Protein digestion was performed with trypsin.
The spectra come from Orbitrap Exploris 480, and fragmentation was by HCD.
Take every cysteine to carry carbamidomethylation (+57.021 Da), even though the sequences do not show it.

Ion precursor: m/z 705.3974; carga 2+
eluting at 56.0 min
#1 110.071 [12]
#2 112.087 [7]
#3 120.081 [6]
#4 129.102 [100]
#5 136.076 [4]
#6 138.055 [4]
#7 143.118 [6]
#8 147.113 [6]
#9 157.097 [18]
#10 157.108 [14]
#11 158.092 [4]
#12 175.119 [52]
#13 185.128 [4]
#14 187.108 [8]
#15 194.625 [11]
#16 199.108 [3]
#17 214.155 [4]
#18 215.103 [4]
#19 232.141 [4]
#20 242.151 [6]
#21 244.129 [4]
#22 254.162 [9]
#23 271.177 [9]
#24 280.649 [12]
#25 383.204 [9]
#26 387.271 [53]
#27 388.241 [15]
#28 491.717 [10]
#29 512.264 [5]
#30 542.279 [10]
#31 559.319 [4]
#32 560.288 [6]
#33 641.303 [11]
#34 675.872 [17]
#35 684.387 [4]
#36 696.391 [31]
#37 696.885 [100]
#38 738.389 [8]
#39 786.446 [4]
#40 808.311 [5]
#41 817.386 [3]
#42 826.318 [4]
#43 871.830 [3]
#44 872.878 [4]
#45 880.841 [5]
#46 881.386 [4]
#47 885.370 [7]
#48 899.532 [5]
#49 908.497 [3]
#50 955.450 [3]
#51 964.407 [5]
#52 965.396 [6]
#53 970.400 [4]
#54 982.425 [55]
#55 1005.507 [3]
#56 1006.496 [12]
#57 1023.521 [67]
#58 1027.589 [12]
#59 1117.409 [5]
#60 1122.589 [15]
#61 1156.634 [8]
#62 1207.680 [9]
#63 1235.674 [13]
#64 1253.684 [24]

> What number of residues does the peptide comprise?
12 amino acid residues.

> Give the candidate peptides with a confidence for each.
RPEQINIGDVIR - 99%

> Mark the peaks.
imm R-NH3 112.087 | y1-H2O 157.108 | y1-NH3 158.092 | y1 175.119 | int. DV-CO 187.108 | int. QI-CO 214.155 | int. DV 215.103 | int. QI 242.151 | b2 254.162 | y2-NH3 271.177 | b3 383.204 | y3 387.271 | b9++ 512.264 | y5 559.319 | precursor-H2O++ 696.391 | precursor-NH3++ 696.885 | b6 738.389 | y7 786.446 | y8 899.532 | b8 908.497 | b9-H2O 1005.507 | b9-NH3 1006.496 | b9 1023.521 | y9 1027.589 | b10 1122.589 | y10 1156.634 | a11 1207.680 | b11 1235.674 | y11 1253.684

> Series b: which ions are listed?
b2, b3, b6, b8, b9, b10 and b11.

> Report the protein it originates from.
Rrf2 family transcriptional regulator (GQ588_06635, A0A857DI00), residues 70 to 81.

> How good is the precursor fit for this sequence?
The deviation from the calculated m/z of 705.3966 is +1.1 ppm.